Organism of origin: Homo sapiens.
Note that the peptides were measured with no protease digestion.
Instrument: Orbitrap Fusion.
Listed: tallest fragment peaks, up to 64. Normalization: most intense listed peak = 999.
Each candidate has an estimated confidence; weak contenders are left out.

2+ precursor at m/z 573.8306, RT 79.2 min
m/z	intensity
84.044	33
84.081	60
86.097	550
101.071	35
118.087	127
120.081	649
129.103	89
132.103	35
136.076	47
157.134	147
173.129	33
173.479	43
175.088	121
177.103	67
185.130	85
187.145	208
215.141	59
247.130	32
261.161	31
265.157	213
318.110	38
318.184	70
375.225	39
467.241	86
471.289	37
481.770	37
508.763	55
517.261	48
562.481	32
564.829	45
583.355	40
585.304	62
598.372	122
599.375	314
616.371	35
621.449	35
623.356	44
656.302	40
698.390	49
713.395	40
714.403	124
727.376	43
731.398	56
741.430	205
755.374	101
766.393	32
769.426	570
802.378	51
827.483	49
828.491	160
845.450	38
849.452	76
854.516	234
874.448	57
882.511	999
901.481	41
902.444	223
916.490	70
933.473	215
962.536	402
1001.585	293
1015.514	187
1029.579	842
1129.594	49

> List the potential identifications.
- ALLERGELFV (99%)

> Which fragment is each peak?
* 118.09 = y1 +V
* 265.16 = y2 +F
* 849.45 = y7
* 962.54 = y8 +L
* 481.77 = y8 2+
* 185.13 = b2 +AL
* 583.36 = b5 +LER
* 769.43 = b7 +GE
* 882.51 = b8 +L
* 1029.58 = b9 +F
* 623.36 = b6-NH3
* 157.13 = a2
* 741.43 = a7
* 854.52 = a8
* 1001.59 = a9
* 564.83 = p-H2O 2+
* 261.16 = internal LF
* 84.04 = immonium E-H2O
* 86.10 = immonium L/I
* 120.08 = immonium F

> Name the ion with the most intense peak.
m/z 882.511 is labelled b8, which refers to the first 8 residues (ALLERGEL), charge 1+.

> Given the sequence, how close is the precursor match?
The calculated m/z equals 573.8295; accordingly, the error equals +1.9 ppm.

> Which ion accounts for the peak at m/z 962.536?
m/z: 962.536 | Ion: y8 | Description: the last 8 residues (LERGELFV), charge 1+

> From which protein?
Nucleolar complex protein 4 homolog (NOC4L, Q9BVI4), residues 59 to 68.